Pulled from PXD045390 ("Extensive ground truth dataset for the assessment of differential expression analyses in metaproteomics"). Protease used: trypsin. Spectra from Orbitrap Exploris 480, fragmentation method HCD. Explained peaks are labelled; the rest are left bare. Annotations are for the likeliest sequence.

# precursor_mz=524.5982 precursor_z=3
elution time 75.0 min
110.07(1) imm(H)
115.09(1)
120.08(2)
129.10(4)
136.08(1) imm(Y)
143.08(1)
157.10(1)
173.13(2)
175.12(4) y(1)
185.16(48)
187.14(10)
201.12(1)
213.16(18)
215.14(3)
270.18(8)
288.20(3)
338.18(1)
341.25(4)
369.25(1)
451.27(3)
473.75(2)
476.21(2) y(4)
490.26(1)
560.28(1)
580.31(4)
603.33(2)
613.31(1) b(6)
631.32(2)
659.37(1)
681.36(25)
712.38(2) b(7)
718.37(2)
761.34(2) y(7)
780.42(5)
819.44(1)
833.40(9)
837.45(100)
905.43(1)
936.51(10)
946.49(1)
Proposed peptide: GAHIYAVVDAVEGDR
Estimated confidence: probable
Mods: none
Theoretical neutral mass: 1570.7740 Da
Error: -0.8 ppm
Matched intensity: 5%
Bonds covered: 5 of 14
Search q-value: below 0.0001
Source protein: Beta-ketoacyl-ACP synthase (E0H31_02310, Q8KST9)
Neutral mass: 1570.773 Da
Further peaks fit a co-eluting peptide: LVGVTEIYR (2+), giving 213.16: b(2); 270.18: b(3); 338.18: y(2); 369.25: b(4); 451.27: y(3); 580.31: y(4); 681.36: y(5); 780.42: y(6); 837.45: y(7); 936.51: y(8)